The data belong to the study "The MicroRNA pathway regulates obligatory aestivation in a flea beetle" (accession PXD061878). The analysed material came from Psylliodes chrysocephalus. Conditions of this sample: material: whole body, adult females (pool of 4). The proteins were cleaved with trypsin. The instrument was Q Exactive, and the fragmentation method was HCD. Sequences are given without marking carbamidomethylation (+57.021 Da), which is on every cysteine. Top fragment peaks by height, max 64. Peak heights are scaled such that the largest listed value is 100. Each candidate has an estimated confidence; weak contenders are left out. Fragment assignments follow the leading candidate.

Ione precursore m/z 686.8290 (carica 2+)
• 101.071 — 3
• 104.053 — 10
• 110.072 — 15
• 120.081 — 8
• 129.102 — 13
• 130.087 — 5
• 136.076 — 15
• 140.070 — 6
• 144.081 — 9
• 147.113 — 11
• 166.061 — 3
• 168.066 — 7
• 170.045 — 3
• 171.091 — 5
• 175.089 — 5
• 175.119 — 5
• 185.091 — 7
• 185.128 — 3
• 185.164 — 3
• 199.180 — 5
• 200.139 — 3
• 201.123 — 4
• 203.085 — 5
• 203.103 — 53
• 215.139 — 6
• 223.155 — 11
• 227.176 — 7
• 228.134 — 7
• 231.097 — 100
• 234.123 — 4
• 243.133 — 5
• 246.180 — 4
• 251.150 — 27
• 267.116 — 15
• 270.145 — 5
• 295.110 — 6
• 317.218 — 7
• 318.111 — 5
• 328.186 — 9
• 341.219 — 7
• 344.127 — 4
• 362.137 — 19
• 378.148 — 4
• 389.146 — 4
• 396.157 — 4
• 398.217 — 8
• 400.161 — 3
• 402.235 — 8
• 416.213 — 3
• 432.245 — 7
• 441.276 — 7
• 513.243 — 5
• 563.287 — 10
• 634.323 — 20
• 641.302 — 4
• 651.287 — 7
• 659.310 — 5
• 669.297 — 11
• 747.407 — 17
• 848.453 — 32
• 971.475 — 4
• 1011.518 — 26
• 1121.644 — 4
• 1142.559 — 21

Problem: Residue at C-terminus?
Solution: Lysine (K).

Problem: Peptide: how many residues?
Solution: Peptide length = 12 residues.

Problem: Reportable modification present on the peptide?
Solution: No, there is none to report.

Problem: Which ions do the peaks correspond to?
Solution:
231.097 → b2
203.103 → a2
848.453 → y8
1011.518 → y9
1142.559 → y10
634.323 → y6
362.137 → b3
747.407 → y7
136.076 → Imm-Y
267.116 → int MY-CO
129.102 → y1-H2O
147.113 → y1
563.287 → y5
104.053 → Imm-M
432.245 → y4
317.218 → y3
215.139 → int TL
295.110 → int MY
203.085 → int AM
130.087 → y1-NH3
318.111 → int AMD
175.089 → int AM-CO
246.180 → y2
389.146 → int AMDA
344.127 → b3-H2O
396.157 → int MYT
378.148 → int MYT-H2O
416.213 → y8-NH3(2+)
185.128 → int LA

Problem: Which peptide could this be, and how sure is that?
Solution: TEMYTLAMDAVK
Match probability: 99%

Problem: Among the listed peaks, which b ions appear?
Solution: b2 and b3.

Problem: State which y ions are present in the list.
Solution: y1, y2, y3, y4, y5, y6, y7, y8, y9 and y10.

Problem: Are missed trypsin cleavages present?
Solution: No site was missed.